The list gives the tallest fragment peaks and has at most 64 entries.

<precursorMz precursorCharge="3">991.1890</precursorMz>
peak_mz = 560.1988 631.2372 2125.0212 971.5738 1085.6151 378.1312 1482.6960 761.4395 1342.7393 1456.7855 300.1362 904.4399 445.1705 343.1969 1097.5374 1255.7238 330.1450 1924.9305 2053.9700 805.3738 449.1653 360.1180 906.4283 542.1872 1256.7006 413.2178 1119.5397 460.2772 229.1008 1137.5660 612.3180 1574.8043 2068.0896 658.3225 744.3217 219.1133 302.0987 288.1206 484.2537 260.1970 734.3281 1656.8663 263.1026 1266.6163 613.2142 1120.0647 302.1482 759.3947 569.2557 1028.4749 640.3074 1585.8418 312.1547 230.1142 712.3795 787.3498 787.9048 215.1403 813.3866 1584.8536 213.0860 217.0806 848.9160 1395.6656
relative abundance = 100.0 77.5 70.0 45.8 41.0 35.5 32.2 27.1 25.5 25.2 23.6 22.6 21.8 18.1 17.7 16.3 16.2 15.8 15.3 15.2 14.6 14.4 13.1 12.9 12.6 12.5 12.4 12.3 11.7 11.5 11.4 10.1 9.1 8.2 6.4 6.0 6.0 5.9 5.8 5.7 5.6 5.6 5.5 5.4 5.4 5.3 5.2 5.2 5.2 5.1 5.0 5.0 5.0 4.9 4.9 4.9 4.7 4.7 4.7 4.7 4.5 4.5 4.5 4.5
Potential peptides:
1. AFSEALDAVPMALAQNSGLNPISTLAEIK (90%)
Monoisotopic mass: 2970.5372 Da; Mass error: +2.7 ppm; Share of listed intensity explained: 33%; Bonds covered: 13 of 28; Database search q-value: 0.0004; Observed mass: 2970.545 Da; Order not fixed by the main ion series: A1-F2, S3-D7, P10-A14, G18-L19, P21-I22, S23-L25, A26-E27, I28-K29
Matched peaks:
219.1133 b2
260.1970 y2
288.1206 SEA internal
300.1362 PMA internal
413.2178 PMAL internal
460.2772 y4
484.2537 PMALA internal
612.3180 PMALAQ internal
734.3281 b7
761.4395 y7
787.3498 b8-H2O
805.3738 b8
904.4399 b9
971.5738 y9
1085.6151 y10
1255.7238 y12
1342.7393 y13
1456.7855 y14
1584.8536 y15
2068.0896 y20

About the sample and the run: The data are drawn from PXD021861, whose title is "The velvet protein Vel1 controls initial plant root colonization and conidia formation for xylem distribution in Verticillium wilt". organism=Verticillium dahliae JR2. Experimental condition: strain: JR2; material: mycelium; medium: potato dextrose medium; time: 72 h growth; extract: GFP-Trap affinity pull-down. Digestion of the proteins employed trypsin. Spectrometer: Q Exactive HF. Multiply charged fragments may be listed at their singly charged m/z, since the data were charge-deconvoluted.